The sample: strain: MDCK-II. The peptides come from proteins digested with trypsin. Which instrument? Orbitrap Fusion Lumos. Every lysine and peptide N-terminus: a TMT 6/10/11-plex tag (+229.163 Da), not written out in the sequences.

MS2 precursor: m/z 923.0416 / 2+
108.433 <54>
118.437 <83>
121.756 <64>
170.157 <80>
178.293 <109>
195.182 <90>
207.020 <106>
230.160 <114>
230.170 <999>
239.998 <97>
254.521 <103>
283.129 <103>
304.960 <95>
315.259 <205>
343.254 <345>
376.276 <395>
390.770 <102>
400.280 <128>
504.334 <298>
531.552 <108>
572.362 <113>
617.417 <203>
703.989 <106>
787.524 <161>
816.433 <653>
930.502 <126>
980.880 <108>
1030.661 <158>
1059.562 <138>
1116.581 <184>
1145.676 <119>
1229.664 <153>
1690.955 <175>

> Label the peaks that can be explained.
376.276,y1 +K
504.334,y2 +Q
617.417,y3 +L
787.524,y5 +GI
343.254,b1 +I
572.362,b3 +TQ
816.433,b5 +ED
315.259,a1
230.170,whole tag

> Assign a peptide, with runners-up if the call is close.
ITQEDIEGILQK [confident]

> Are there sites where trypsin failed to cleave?
The peptide contains none.